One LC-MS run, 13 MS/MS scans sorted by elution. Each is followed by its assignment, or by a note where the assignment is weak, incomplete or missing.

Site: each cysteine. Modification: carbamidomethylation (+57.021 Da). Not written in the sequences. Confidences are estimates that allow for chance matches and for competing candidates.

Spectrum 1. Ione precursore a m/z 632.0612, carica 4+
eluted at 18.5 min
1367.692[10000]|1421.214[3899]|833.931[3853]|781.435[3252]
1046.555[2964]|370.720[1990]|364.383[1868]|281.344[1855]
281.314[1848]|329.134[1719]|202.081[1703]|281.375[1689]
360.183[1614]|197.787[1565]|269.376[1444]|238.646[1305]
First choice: SNSNSANALTPTPSHHQPAHSITR (confidence 0.90)
Calculated mass: 2524.2167 Da
Precursor mass error: -0.4 ppm
Peak labels: y4++ 238.646 | y7 781.435 | y9 1046.555 | y12 1367.692 | y15++ 833.931 | b2 202.081

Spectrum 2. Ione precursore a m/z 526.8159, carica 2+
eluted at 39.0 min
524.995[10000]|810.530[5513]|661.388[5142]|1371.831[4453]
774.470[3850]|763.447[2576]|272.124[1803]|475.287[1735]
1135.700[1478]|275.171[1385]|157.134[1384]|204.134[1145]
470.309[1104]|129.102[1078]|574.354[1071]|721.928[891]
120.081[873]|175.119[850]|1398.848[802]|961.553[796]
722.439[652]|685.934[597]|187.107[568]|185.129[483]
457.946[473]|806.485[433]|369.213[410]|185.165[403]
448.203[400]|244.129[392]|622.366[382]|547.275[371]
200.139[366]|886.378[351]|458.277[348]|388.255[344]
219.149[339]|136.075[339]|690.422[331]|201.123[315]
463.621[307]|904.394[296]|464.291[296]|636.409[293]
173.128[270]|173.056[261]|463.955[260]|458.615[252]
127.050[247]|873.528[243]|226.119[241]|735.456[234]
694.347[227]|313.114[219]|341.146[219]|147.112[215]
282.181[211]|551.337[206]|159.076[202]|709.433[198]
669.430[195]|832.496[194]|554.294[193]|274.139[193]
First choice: VFAIAFTKR (confidence 0.90)
Calculated mass: 1051.6179 Da
Precursor mass error: -0.6 ppm
Peak labels: y1 175.119 | y4 551.337 | y5 622.366 | y6 735.456 | y7 806.485 | a2 219.149 | imm. F 120.081

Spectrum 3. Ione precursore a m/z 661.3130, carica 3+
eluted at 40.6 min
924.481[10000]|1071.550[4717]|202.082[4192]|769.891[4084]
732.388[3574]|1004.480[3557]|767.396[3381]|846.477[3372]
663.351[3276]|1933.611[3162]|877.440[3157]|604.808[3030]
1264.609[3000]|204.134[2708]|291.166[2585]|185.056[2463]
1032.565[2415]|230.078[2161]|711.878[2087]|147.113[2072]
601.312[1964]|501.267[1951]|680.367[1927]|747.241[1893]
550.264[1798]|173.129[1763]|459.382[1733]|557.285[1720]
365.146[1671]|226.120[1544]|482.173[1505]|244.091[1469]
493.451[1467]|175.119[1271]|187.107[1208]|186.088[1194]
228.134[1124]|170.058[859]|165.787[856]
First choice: DNSQDLTHFGFVSKDSGK (confidence 0.90)
Calculated mass: 1980.9177 Da
Precursor mass error: -0.3 ppm
Peak labels: y1 147.113 | y2 204.134 | y3 291.166 | y9 924.481 | y10 1071.550 | y11++ 604.808 | y13++ 711.878 | b2 230.078 | y2-NH3 187.107 | a2 202.082

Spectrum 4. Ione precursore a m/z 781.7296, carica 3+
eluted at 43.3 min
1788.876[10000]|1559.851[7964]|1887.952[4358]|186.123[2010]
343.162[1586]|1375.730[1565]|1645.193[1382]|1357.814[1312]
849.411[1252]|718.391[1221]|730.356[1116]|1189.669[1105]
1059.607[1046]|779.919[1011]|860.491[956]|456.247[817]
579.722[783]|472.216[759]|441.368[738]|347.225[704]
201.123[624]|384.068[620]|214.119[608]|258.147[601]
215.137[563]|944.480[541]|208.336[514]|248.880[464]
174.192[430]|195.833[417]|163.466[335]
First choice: VNELVTEVGELPGDESRDKTR (confidence 0.90)
Calculated mass: 2342.1714 Da
Precursor mass error: -1.9 ppm
Peak labels: y13++ 730.356 | y16 1788.876 | y17 1887.952 | y17++ 944.480 | b2 214.119 | b3 343.162 | b4 456.247 | a2 186.123 | internal-VT 201.123

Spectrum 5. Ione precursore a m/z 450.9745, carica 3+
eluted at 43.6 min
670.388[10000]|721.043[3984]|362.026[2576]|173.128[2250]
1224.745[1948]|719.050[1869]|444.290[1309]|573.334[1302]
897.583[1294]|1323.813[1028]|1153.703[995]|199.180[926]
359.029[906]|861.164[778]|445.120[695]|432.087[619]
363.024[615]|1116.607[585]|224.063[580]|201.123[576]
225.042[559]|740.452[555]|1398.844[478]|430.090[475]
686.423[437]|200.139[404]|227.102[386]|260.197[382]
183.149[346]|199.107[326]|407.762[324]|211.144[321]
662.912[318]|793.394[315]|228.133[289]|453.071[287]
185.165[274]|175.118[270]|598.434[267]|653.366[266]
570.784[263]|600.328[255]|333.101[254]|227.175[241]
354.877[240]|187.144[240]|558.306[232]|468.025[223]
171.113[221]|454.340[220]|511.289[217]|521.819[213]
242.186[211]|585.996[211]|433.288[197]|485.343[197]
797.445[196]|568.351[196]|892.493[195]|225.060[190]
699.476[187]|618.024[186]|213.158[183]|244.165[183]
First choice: KLVIPTTIKLPK (confidence 0.90)
Calculated mass: 1349.9010 Da
Precursor mass error: +0.5 ppm
Peak labels: y2 244.165 | y4 485.343 | y5 598.434 | y6 699.476 | y8 897.583 | b2 242.186 | b4 454.340

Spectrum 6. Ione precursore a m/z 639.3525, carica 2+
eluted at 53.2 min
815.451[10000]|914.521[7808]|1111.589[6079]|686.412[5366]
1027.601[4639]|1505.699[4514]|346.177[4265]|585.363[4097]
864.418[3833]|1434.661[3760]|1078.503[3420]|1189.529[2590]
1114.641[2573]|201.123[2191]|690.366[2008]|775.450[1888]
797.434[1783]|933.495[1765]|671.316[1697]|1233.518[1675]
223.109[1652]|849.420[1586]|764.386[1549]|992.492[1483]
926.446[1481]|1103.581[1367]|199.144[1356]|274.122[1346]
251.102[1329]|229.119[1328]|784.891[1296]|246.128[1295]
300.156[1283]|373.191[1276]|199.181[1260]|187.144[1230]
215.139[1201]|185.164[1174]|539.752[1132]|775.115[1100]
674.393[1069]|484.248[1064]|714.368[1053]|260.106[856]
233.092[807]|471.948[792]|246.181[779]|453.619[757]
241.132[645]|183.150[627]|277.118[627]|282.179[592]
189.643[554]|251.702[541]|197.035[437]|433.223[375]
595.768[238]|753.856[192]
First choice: YSLVETPLEVK (confidence 0.99)
Calculated mass: 1276.6915 Da
Precursor mass error: -0.8 ppm
Peak labels: y2 246.181 | y5 585.363 | y6 686.412 | y7 815.451 | y8 914.521 | y9 1027.601 | y10 1114.641 | b2 251.102 | y7-H2O 797.434 | b2-H2O 233.092 | b3-H2O 346.177 | a2 223.109

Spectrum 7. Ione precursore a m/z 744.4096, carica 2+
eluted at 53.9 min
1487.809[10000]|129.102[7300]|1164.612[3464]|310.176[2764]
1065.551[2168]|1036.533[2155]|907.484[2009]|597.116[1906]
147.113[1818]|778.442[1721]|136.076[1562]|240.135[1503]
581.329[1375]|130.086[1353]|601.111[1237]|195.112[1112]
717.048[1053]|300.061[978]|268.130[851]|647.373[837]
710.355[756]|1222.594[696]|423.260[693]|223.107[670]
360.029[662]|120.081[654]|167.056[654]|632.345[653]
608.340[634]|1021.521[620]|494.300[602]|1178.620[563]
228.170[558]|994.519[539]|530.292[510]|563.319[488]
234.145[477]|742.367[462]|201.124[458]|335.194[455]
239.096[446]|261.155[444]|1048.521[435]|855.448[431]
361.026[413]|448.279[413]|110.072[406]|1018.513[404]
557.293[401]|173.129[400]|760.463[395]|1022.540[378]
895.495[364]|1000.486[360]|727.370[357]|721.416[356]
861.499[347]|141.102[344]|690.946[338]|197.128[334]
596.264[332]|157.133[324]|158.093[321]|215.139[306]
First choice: (pyro)-QLVKEEGINALYK (confidence 0.99)
Calculated mass: 1486.8031 Da
Precursor mass error: +1.0 ppm
Peak labels: y1 147.113 | y2 310.176 | y3 423.260 | y4 494.300 | y5 608.340 | y6 721.416 | y7 778.442 | y8 907.484 | y9 1036.533 | y10 1164.612 | y11++ 632.345 | b5 581.329 | b9 994.519 | b10 1065.551 | b11 1178.620 | y1-H2O 129.102 | y1-NH3 130.086 | y9-H2O 1018.513 | b5-H2O 563.319 | b10-NH3 1048.521 | a2 197.128 | p 1487.809 | imm. Y 136.076

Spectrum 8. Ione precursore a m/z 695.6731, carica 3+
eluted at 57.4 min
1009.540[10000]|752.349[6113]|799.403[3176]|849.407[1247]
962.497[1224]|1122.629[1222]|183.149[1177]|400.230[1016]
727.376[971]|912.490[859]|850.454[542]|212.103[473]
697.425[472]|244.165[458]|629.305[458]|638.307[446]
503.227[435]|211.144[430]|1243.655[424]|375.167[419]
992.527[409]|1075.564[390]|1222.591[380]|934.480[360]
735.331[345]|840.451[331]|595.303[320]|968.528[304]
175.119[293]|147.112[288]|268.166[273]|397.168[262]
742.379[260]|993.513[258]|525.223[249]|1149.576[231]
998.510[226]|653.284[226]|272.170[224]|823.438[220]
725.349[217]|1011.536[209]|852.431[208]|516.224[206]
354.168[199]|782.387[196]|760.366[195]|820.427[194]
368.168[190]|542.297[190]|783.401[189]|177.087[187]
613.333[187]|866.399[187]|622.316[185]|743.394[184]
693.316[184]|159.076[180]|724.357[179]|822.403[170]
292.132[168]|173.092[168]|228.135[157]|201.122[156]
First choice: KGNLEANLQQFPNYQYSA (confidence 0.90)
Calculated mass: 2083.9963 Da
Precursor mass error: +0.6 ppm
Peak labels: y2 177.087 | b5 542.297 | b6 613.333 | b7 727.376 | b8 840.451 | b9 968.528 | b11 1243.655 | b11++ 622.316 | y2-H2O 159.076 | b8-NH3 823.438 | a3 272.170
Further peaks fit a co-eluting peptide: VHCQLNPLLPIGLNDQPR (3+, m/z 695.37): y1 175.119 | b3 397.168 | y3 400.230 | b4 525.223 | y5 629.305 | b5 638.307 | b6 752.349 | y7 799.403 | b7 849.407 | y8 912.490 | b8 962.497 | y9 1009.540 | y10 1122.629

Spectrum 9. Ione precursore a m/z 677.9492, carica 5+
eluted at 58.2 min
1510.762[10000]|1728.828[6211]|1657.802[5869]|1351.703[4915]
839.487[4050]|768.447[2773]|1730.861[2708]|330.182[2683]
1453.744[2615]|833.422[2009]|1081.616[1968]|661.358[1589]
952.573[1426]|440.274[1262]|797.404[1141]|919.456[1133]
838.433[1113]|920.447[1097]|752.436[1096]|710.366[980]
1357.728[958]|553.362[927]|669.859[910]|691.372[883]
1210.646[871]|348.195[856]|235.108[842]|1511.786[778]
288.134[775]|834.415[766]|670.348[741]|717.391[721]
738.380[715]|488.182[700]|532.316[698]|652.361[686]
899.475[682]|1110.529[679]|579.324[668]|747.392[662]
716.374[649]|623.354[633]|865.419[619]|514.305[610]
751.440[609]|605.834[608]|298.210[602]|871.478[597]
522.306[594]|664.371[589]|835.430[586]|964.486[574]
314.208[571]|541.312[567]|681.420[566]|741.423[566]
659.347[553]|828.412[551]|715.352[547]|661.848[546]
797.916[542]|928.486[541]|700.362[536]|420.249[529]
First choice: FSLLAVTNNKLEQAQAM(ox)GDQEEIASQLHKR (confidence 0.99)
Calculated mass: 3384.7096 Da
Precursor mass error: +0.0 ppm
Peak labels: y3 440.274 | y4 553.362 | y5 681.420 | y6 768.447 | y7 839.487 | y7++ 420.249 | y8 952.573 | y9 1081.616 | y9++ 541.312 | y10 1210.646 | y10++ 605.834 | y11++ 669.859 | y12 1453.744 | y13 1510.762 | y14 1657.802 | y15 1728.828 | y17++ 964.486 | b2 235.108 | b3 348.195 | b5 532.316 | y11-NH3++ 661.358 | y16-NH3++ 920.447 | b3-H2O 330.182 | b5-H2O 514.305 | internal-SLL 314.208

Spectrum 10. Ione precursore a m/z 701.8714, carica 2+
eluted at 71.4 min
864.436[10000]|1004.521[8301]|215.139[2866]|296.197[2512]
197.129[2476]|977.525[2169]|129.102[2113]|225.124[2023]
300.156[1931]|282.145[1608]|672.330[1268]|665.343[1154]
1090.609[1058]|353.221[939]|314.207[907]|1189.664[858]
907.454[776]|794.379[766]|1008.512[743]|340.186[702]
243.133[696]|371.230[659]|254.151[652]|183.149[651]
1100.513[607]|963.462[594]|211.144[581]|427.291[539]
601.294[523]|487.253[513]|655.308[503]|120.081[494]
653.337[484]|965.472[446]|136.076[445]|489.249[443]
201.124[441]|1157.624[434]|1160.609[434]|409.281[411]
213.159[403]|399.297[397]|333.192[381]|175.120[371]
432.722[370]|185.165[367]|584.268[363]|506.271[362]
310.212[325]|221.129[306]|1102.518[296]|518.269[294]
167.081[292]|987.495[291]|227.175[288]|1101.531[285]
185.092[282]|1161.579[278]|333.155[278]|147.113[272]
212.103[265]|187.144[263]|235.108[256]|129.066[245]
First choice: EIGVPLEFNAWK (confidence 0.99)
Calculated mass: 1401.7293 Da
Precursor mass error: -0.7 ppm
Peak labels: y1 147.113 | y2 333.192 | y4 518.269 | y5 665.343 | y6 794.379 | y7 907.454 | y8 1004.521 | y10 1160.609 | b2 243.133 | b3 300.156 | y1-H2O 129.102 | y8-NH3 987.495 | b2-H2O 225.124 | b3-H2O 282.145 | a2 215.139 | internal-GVP 254.151 | internal-VPL 310.212 | internal-FNA 333.155 | internal-PLE 340.186 | internal-PLEF 487.253 | internal-PLEFN 601.294 | internal-PLEFNA 672.330 | imm. F 120.081
Further peaks fit a co-eluting peptide: ITVILPNFPYAR (2+, m/z 702.41): y1 175.120 | b3 314.207 | b4 427.291 | y4 506.271 | y5 653.337 | y7 864.436 | y8 977.525 | y9 1090.609

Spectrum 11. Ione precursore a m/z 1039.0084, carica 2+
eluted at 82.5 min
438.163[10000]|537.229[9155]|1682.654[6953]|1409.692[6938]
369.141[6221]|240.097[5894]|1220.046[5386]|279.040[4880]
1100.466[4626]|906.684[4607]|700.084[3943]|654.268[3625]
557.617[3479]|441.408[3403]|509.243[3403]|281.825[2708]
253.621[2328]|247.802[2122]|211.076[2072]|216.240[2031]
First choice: (pyro)-QQESVISTTFDQLNNLEK (confidence 0.60)
Peak labels: y12 1409.692 | b2 240.097 | b3 369.141 | b4-H2O 438.163 | b5-H2O 537.229

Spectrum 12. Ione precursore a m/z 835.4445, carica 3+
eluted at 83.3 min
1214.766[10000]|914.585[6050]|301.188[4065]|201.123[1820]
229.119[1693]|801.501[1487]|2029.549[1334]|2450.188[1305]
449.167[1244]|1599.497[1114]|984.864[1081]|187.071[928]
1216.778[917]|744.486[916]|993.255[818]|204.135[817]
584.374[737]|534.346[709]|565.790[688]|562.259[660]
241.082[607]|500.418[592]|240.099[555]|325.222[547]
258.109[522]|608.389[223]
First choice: VEEQGWGEFDIPIAVHILGIPGK (confidence 0.60)
Peak labels: y2 204.135 | y3 301.188 | y6 584.374 | y12 1214.766 | b2 229.119 | a2 201.123 | internal-GE 187.071 | internal-EQ-H2O 240.099 | internal-EQ 258.109 | internal-GEFD 449.167

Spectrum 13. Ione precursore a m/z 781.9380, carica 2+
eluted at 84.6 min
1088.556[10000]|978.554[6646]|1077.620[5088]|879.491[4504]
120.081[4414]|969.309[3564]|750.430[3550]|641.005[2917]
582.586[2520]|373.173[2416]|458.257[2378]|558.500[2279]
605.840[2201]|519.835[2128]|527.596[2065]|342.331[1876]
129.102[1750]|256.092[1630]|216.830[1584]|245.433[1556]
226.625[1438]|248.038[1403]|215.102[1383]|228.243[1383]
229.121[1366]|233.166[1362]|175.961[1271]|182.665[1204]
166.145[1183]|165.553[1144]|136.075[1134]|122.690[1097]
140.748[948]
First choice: IDTGVVVELTEFLK (confidence 0.90)
Calculated mass: 1561.8603 Da
Precursor mass error: +0.7 ppm
Peak labels: y6 750.430 | y7 879.491 | y8 978.554 | y9 1077.620 | b2 229.121 | y1-H2O 129.102 | internal-DTGV 373.173 | imm. F 120.081

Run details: This one is from Candida albicans. The study develops mass spectrometry and bioinformatics pipelines to detect low-level amino acid misincorporation across the Candida albicans proteome. It compares a wild-type strain with an engineered strain that misincorporates leucine at high levels at CUG codons. Each lysate was split into 8 gel fractions, and the fractions were reinjected using exclusion lists. Experimental condition: strain: T0; genotype: wild type; material: cells; medium: YPD; time: exponential phase (OD 1.0-1.5). The proteins had been digested by trypsin. The experiment used Q Exactive as its mass spectrometer.